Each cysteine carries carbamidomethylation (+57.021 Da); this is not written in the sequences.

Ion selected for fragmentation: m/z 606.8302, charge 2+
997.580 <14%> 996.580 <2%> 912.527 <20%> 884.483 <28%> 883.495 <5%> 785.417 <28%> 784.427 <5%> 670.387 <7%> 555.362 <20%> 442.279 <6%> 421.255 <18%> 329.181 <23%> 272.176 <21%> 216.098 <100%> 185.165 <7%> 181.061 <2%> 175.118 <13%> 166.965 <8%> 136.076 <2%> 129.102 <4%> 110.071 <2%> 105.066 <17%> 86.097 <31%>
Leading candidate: SQIVN(+0.98)DLPLGR (confidence 98%)
Formula: C52H89N15O18; Calculated mass: 1211.6510 Da; Precursor error: -4.2 ppm; Backbone bonds with an ion: 7 of 10; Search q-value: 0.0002; Protein match: Thioredoxin peroxidase (tsaA, Q88NW9); Position in protein: 139-149; Precursor neutral mass: 1211.646 Da; Order taken from the database: S1-Q2, P8-G10
Fragment ions:
- 175.118: y1
- 442.279: y4
- 555.362: y5
- 670.387: y6
- 785.417: y7
- 884.483: y8
- 997.580: y9
- 216.098: b2
- 329.181: b3
- 86.097: imm L/I

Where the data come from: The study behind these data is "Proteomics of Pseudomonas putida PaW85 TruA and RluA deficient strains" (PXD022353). The sample was sourced from Pseudomonas putida KT2440. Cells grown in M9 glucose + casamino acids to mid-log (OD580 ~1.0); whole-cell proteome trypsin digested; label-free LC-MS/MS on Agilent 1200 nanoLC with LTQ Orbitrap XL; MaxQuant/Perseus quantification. Experimental condition: strain: PaW85 (KT2440 isogenic); material: whole cells; genotype: truA deletion; medium: M9 glucose + casamino acids; time: mid-log phase. Cleaved with trypsin. MS used: LTQ Orbitrap XL.